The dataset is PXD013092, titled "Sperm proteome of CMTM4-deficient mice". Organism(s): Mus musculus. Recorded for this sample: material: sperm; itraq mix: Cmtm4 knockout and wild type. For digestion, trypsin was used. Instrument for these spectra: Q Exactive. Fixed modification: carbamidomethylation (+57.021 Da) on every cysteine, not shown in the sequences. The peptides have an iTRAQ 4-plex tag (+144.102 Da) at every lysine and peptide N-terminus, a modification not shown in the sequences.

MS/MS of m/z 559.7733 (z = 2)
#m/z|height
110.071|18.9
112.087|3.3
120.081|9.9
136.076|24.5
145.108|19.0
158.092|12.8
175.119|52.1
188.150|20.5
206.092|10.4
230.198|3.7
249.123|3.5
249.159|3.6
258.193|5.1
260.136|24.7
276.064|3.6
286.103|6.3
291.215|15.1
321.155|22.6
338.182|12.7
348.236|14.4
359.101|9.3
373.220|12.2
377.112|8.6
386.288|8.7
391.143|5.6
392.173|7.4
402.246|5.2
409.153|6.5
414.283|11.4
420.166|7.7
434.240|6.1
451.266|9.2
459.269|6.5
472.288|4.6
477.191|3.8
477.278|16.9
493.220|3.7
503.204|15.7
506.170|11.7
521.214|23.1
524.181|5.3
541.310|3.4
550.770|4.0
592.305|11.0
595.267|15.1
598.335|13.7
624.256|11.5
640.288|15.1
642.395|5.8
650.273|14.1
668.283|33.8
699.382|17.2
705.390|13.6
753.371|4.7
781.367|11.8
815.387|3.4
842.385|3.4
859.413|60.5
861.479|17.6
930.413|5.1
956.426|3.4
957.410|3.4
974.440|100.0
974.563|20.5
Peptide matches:
* DCTFIYR	very high
Formula: C47[13C]3H75N12[15N]O14S
Monoisotopic mass: 1117.5348 Da
Bond coverage: 6 of 6
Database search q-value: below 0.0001
Observed mass: 1117.532 Da
Annotation:
- y1 +R, 175.119
- y2 +Y, 338.182
- y3 +I, 451.266
- y4 +F, 598.335
- y5 +T, 699.382
- y6 +C, 859.413
- b1 +D, 260.136
- b2 +C, 420.166
- b3 +T, 521.214
- b4 +F, 668.283
- b5 +I, 781.367
- y1-NH3, 158.092
- y2-NH3, 321.155
- y3-NH3, 434.240
- y6-NH3, 842.385
- b3-H2O, 503.204
- b4-H2O, 650.273
- a2, 392.173
- a3, 493.220
- a4, 640.288
- a5, 753.371
- parent-H2O++, 550.770
- internal TF, 249.123
- internal CTF-H2O, 391.143
- internal CTF, 409.153
- imm R-NH3, 112.087
- imm F, 120.081
- imm Y, 136.076
- tag ion, 145.108